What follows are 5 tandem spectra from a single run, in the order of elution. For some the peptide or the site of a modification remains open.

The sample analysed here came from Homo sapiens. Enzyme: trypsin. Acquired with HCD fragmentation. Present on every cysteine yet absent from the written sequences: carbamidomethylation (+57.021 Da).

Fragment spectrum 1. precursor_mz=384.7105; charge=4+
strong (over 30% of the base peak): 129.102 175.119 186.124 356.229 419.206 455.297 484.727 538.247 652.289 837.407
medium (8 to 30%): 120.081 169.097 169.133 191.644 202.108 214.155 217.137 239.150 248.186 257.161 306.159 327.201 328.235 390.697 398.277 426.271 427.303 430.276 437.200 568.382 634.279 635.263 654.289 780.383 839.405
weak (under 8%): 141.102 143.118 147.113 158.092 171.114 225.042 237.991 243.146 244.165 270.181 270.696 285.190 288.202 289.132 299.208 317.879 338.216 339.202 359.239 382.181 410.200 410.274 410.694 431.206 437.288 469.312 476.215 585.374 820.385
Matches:
1. GKAVVLMGKNTMMR - firm, 99%
Fragment ions: {"b3-H2O^2": 120.081, "AV-CO internal": 143.118, "y1-NH3": 158.092, "b2-NH3": 169.097, "AV internal": 171.114, "y1": 175.119, "b2": 186.124, "b3-H2O": 239.150, "KN internal": 243.146, "b3": 257.161, "AVV internal": 270.181, "y2-NH3": 289.132, "KAV internal": 299.208, "y2": 306.159, "a4": 328.235, "b4-H2O": 338.216, "b4-NH3": 339.202, "b4": 356.229, "y6-NH3^2": 382.181, "y6^2": 390.697, "KAVV internal": 398.277, "y7-H2O^2": 410.200, "y7-NH3^2": 410.694, "y7^2": 419.206, "a5": 427.303, "MGKN internal": 431.206, "y3": 437.200, "b5-H2O": 437.288, "b5": 455.297, "y8-NH3^2": 476.215, "y8^2": 484.727, "y4": 538.247, "b6": 568.382, "y5-H2O": 634.279, "y5-NH3": 635.263, "y5": 652.289, "y6": 780.383, "y7-NH3": 820.385, "y7": 837.407}

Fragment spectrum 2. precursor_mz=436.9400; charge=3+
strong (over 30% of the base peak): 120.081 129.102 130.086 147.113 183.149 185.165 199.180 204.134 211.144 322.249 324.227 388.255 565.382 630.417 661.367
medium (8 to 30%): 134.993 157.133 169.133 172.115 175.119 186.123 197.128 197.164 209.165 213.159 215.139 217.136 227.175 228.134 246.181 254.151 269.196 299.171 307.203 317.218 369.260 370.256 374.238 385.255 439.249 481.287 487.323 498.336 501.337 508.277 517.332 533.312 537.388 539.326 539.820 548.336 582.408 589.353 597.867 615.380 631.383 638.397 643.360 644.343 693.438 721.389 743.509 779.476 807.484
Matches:
1. LVRPVQNLALGK as its M+1 isotope - good, 90%
Fragment ions: {"y1-H2O": 129.102, "y1-NH3": 130.086, "y1": 147.113, "a2": 185.165, "y2-H2O": 186.123, "y2": 204.134, "b2": 213.159, "NLA internal": 299.171, "y3": 317.218, "b3": 369.260, "y4": 388.255, "RPVQ internal": 481.287, "y5": 501.337, "a5": 537.388, "y10-NH3^2": 539.820, "y10^2": 548.336, "b5": 565.382, "y11-NH3^2": 589.353, "y11^2": 597.867, "y6": 615.380, "b6": 693.438, "b7": 807.484}

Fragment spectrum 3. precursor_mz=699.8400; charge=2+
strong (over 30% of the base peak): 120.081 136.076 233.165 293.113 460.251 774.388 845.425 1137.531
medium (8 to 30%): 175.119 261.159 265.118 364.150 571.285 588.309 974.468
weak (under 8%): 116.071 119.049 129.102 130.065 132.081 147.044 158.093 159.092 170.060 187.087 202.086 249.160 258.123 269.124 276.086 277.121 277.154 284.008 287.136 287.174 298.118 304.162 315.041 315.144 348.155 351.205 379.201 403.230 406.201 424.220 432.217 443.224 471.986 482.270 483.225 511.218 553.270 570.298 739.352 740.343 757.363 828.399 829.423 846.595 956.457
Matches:
1. FIYEAWQGVER as its M+1 isotope - good, 90%
Fragment ions: {"imm F": 120.081, "imm Y": 136.076, "y1-NH3": 158.093, "imm W": 159.092, "y1": 175.119, "a2": 233.165, "IY-CO internal": 249.160, "AW internal": 258.123, "b2": 261.159, "YE-CO internal": 265.118, "IY internal": 277.154, "y2-NH3": 287.136, "YE internal": 293.113, "y2": 304.162, "WQ internal": 315.144, "YEA internal": 364.150, "y3": 403.230, "b3": 424.220, "y4-NH3": 443.224, "y4": 460.251, "b4": 553.270, "y5-H2O": 570.298, "y5-NH3": 571.285, "y5": 588.309, "y6-NH3": 757.363, "y6": 774.388, "y7-NH3": 828.399, "y7": 845.425, "y8-H2O": 956.457, "y8": 974.468, "y9": 1137.531}

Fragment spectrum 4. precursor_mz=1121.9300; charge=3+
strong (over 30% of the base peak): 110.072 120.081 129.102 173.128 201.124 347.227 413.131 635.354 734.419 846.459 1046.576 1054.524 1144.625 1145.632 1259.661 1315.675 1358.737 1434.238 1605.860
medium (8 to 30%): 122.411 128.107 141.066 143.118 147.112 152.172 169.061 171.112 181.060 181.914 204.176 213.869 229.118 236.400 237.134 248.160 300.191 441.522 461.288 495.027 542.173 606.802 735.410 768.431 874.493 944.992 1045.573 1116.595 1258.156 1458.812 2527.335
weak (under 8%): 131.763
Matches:
1. IDLGVHVDGFIANVAHTFVVDVAQGTQVTGRK - good, 90%
Fragment ions: {"imm H": 110.072, "imm F": 120.081, "y1-H2O": 129.102, "y1": 147.112, "a2": 201.124, "b2": 229.118, "y4": 461.288, "b6": 635.354, "b7": 734.419, "b18-H2O^2": 944.992, "y10": 1045.573, "y11": 1144.625, "y11+i": 1145.632, "y24^2": 1258.156, "y12": 1259.661, "y25^2": 1315.675, "y13": 1358.737}

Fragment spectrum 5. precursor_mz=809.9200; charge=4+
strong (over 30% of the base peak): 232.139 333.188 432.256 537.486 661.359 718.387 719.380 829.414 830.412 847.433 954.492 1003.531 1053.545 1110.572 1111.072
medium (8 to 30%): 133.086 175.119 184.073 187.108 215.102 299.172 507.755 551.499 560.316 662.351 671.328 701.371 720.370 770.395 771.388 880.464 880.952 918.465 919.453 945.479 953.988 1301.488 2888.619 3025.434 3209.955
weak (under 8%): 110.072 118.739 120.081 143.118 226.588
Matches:
1. IDLGVHVDGFIANVAHTFVVDVAQ(+0.98)GTQVTGR - fair, 80%
2. IDLGVHVDGFIANVAHTFVVDVAQGTQ(+0.98)VTGR - speculative, 5%
Fragment ions (top candidate): {"imm H": 110.072, "imm F": 120.081, "y1": 175.119, "VD-CO internal": 187.108, "VD internal": 215.102, "y2": 232.139, "IAN internal": 299.172, "y3": 333.188, "y4": 432.256, "y5": 560.316, "y6": 661.359, "y7-NH3": 701.371, "y7": 718.387, "y8-H2O": 829.414, "y8-NH3": 830.412, "y8": 847.433, "b17^2": 880.464, "y9": 918.465, "b18-NH3^2": 945.479, "b18^2": 953.988, "b19^2": 1003.531, "b10": 1053.545, "b21^2": 1110.572, "b21^2+i": 1111.072}